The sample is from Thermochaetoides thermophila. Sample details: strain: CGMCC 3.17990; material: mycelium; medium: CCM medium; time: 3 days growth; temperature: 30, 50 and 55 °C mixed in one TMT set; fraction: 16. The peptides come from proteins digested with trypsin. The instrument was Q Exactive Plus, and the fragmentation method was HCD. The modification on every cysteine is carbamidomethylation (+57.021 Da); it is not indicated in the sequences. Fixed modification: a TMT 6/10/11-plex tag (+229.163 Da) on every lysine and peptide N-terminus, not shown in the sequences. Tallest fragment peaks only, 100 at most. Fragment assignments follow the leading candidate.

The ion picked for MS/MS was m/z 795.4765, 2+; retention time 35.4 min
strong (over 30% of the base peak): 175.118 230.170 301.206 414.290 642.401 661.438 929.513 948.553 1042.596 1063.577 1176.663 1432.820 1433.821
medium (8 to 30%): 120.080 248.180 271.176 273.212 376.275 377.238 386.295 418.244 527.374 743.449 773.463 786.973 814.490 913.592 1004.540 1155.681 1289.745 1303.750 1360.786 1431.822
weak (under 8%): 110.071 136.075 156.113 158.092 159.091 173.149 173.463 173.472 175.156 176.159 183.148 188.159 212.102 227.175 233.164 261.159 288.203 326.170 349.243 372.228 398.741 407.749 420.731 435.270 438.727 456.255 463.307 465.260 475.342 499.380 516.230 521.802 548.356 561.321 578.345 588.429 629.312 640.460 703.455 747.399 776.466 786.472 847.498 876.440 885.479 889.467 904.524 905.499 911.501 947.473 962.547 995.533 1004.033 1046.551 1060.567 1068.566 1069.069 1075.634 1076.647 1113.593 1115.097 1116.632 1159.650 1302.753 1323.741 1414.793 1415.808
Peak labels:
imm. F	120.080
y1-NH3	158.092
y1	175.118
internal LI	227.175
cleaved tag	230.170
internal LF-CO	233.164
internal LF	261.159
y2-NH3	271.176
a1	273.212
y2	288.203
b1	301.206
a2	386.295
b2	414.290
y3-NH3	418.244
y3	435.270
a3	499.380
b3	527.374
y4	548.356
b4	642.401
y5	661.438
b5	743.449
y6	776.466
p-H2O 2+	786.472
p-H2O 2+ iso1	786.973
b6	814.490
y7	847.498
b7-H2O	911.501
b7	929.513
y8	948.553
b8	1042.596
y9-NH3	1046.551
y9	1063.577
b9	1155.681
y10	1176.663
y11	1289.745
b10	1302.753
b10 iso1	1303.750
Proposed sequence: ALIDTADLLFIR
Est. probability: 99%
Mods: only the fixed ones | Formula: C71[13C]4H125N16[15N]O20 | Precursor mass error: -0.4 ppm | Matched intensity: 69% | Precursor neutral mass: 1588.938 Da | Residues the ladder does not order: none